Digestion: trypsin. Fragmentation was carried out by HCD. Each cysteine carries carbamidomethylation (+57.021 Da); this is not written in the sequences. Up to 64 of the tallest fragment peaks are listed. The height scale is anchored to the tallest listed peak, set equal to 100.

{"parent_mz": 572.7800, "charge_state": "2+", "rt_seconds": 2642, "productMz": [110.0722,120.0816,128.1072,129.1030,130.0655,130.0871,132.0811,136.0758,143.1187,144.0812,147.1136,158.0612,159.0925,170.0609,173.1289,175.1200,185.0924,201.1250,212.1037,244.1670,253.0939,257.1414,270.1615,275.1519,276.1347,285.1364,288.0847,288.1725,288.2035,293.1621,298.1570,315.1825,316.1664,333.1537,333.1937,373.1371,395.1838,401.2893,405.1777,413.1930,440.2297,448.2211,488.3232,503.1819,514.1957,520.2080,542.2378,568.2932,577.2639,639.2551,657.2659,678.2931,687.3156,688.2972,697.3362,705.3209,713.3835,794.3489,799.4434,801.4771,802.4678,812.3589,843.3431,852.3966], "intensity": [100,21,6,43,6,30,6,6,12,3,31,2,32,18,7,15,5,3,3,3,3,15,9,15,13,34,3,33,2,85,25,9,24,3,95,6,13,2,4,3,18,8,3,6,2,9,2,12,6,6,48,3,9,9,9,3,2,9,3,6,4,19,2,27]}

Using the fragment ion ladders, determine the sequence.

Precursor at m/z 572.7800 and 2+, hence neutral mass 1143.545 Da.

With water plus a proton (19.018) as the starting point, the y ladder from the C-terminus reads:
y1 147.1136: +128.0958 = K
y2 333.1937: +186.0801 = W
y3 448.2211: +115.0274 = D
y4 577.2639: +129.0428 = E
y5 705.3209: +128.0570 = Q
y6 852.3966: +147.0757 = F
Remainder from the last y ion to MH+: 292.16 = a gap (residues unknown)

Stepping through the b ions from the N-terminus, beginning from a proton (1.007):
b? 293.1621: +292.1548 = a gap (residues unknown)
b? 440.2297: +147.0676 = F
b? 568.2932: +128.0635 = Q
b? 697.3362: +129.0430 = E
b? 812.3589: +115.0227 = D
End of the b ladder to MH+ - H2O: 314.18 = perhaps K + W (order unknown)

Together the steps give {292.1548}FQEDWK, with each open stretch written as its mass.

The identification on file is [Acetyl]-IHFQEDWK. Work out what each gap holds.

[Acetyl]-IH weighs 292.154, for the gap of 292.1548.
The whole peptide comes to 1143.535 Da, against 1143.545 measured.

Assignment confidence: near certain
Peak annotations: 110.0722 imm(H), 120.0816 imm(F), 128.1072 a1, 129.1030 y1-H2O, 130.0871 y1-NH3, 147.1136 y1, 159.0925 imm(W), 257.1414 internal HF-CO, 275.1519 b2-H2O, 276.1347 b4-NH3++, 285.1364 internal HF, 293.1621 b2, 315.1825 y2-H2O, 316.1664 y2-NH3, 333.1937 y2, 373.1371 internal QED, 405.1777 internal FQE, 413.1930 internal HFQ, 440.2297 b3, 448.2211 y3, 520.2080 internal FQED, 542.2378 internal HFQE, 568.2932 b4, 577.2639 y4, 687.3156 y5-H2O, 688.2972 y5-NH3, 697.3362 b5, 705.3209 y5, 794.3489 b6-H2O, 812.3589 b6, 852.3966 y6